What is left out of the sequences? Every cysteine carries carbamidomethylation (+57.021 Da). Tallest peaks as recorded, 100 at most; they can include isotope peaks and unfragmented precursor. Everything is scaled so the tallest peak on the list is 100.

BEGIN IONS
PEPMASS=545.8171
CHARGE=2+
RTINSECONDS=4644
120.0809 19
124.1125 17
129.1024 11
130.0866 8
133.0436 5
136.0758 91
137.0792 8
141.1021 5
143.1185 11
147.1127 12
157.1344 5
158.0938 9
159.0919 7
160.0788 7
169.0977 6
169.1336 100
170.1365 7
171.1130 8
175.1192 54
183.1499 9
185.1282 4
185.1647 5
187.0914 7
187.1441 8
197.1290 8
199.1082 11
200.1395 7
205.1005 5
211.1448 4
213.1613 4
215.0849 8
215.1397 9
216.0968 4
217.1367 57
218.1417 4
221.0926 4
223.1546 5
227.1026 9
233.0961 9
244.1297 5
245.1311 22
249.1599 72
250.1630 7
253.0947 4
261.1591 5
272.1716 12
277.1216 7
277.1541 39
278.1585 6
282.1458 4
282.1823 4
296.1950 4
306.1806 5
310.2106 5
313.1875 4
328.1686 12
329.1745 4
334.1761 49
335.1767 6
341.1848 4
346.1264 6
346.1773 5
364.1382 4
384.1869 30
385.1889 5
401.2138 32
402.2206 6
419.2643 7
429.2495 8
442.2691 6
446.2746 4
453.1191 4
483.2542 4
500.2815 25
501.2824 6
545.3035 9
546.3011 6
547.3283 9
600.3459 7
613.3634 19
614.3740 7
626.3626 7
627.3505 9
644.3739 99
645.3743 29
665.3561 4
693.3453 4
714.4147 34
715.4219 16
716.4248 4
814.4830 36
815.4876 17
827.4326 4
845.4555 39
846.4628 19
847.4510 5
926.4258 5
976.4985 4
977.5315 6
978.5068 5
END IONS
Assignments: 147.11: y_1 +K, 644.37: y_6, 814.48: y_8 +VA, 977.53: y_9 +Y, 277.15: b_2 +LY, 845.46: b_8, 129.10: y_1-18, 130.09: y_1-17, 627.35: y_6-17, 429.25: b_4-18, 827.43: b_8-18, 249.16: a_2, 334.18: int YVA, 136.08: imm. Y, 137.08: imm. Y isotope, 250.16: a_2 isotope, 278.16: b_2 isotope, 335.18: int YVA isotope, 645.37: y_6 isotope, 815.49: y_8 isotope, 846.46: b_8 isotope
Top hit: LYVALNNGVK (confidence 95%)
Mods: none
Matched intensity: 41%
Bonds covered: 5 of 9
Protein: Uncharacterized protein (AM402_21575, A0A0V9GQZ7)
Position in protein: 28-37
Probably mixed in: LMMTLVPER, charge 2, m/z 545.29; its peaks: 175.12: y_1, 245.13: b_2, 401.21: y_3, 500.28: y_4, 613.36: y_5, 714.41: y_6, 976.50: y_8

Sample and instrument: Species in the dataset: Candida albicans and Proteus mirabilis HI4320. Conditions of this sample: strain: HI4320; medium: KBM cell culture medium; treatment: none (unconditioned medium); time: 5 h. Enzyme: trypsin. Spectra from Q Exactive HF.